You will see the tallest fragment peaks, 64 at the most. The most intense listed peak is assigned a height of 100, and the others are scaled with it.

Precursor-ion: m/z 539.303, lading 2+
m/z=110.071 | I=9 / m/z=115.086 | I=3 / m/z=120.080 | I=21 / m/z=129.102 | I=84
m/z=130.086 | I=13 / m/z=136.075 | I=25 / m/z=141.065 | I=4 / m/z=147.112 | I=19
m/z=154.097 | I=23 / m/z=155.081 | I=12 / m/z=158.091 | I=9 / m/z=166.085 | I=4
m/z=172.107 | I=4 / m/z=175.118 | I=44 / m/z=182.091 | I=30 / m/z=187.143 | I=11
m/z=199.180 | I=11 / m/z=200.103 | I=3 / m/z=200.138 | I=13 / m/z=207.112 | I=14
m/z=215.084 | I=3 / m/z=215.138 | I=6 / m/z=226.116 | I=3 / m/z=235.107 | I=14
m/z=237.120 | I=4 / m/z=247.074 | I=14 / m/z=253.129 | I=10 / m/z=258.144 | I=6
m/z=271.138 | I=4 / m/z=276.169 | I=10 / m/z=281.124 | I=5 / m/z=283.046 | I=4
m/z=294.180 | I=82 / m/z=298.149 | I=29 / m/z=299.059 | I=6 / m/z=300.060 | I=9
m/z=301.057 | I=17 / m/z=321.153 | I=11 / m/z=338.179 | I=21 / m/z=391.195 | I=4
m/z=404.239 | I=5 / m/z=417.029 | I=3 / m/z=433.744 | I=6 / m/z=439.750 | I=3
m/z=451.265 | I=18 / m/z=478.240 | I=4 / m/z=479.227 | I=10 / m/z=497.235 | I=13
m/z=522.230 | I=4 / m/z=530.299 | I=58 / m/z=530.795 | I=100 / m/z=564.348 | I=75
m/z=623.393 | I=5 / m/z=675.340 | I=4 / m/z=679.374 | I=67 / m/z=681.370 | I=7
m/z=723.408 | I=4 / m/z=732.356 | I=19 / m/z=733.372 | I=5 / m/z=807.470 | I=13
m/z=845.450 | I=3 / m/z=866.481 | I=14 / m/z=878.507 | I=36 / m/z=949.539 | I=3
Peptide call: QAAKDLLYR
Chance of being right: 0.99
Other contenders: none
Mods: none
Elemental formula: C48H80N14O14
Share of listed intensity explained: 52%
Backbone bonds with an ion: 8 of 8
Measured neutral mass: 1076.591 Da
Residues whose order the peaks leave open: none
Peaks accounted for:
m/z=110.071 | I=9 | id=? / m/z=115.086 | I=3 | id=? / m/z=120.080 | I=21 | id=? / m/z=129.102 | I=84 | id=?
m/z=130.086 | I=13 | id=? / m/z=136.075 | I=25 | id=Imm-Y / m/z=141.065 | I=4 | id=? / m/z=147.112 | I=19 | id=?
m/z=154.097 | I=23 | id=? / m/z=155.081 | I=12 | id=? / m/z=158.091 | I=9 | id=y1-NH3 / m/z=166.085 | I=4 | id=?
m/z=172.107 | I=4 | id=a2 / m/z=175.118 | I=44 | id=y1 / m/z=182.091 | I=30 | id=b2-H2O / m/z=187.143 | I=11 | id=?
m/z=199.180 | I=11 | id=? / m/z=200.103 | I=3 | id=b2 / m/z=200.138 | I=13 | id=internal AK / m/z=207.112 | I=14 | id=?
m/z=215.084 | I=3 | id=? / m/z=215.138 | I=6 | id=? / m/z=226.116 | I=3 | id=? / m/z=235.107 | I=14 | id=?
m/z=237.120 | I=4 | id=? / m/z=247.074 | I=14 | id=? / m/z=253.129 | I=10 | id=b3-H2O / m/z=258.144 | I=6 | id=?
m/z=271.138 | I=4 | id=b3 / m/z=276.169 | I=10 | id=? / m/z=281.124 | I=5 | id=? / m/z=283.046 | I=4 | id=?
m/z=294.180 | I=82 | id=? / m/z=298.149 | I=29 | id=? / m/z=299.059 | I=6 | id=? / m/z=300.060 | I=9 | id=?
m/z=301.057 | I=17 | id=? / m/z=321.153 | I=11 | id=y2-NH3 / m/z=338.179 | I=21 | id=y2 / m/z=391.195 | I=4 | id=?
m/z=404.239 | I=5 | id=y6(2+) / m/z=417.029 | I=3 | id=? / m/z=433.744 | I=6 | id=? / m/z=439.750 | I=3 | id=y7(2+)
m/z=451.265 | I=18 | id=y3 / m/z=478.240 | I=4 | id=? / m/z=479.227 | I=10 | id=? / m/z=497.235 | I=13 | id=b5-NH3
m/z=522.230 | I=4 | id=? / m/z=530.299 | I=58 | id=precursor-H2O(2+) / m/z=530.795 | I=100 | id=precursor-NH3(2+) / m/z=564.348 | I=75 | id=y4
m/z=623.393 | I=5 | id=? / m/z=675.340 | I=4 | id=? / m/z=679.374 | I=67 | id=y5 / m/z=681.370 | I=7 | id=?
m/z=723.408 | I=4 | id=b7-NH3 / m/z=732.356 | I=19 | id=? / m/z=733.372 | I=5 | id=? / m/z=807.470 | I=13 | id=y6
m/z=845.450 | I=3 | id=? / m/z=866.481 | I=14 | id=? / m/z=878.507 | I=36 | id=y7 / m/z=949.539 | I=3 | id=y8

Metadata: The specimen is from Homo sapiens. Fragment ions were generated by HCD.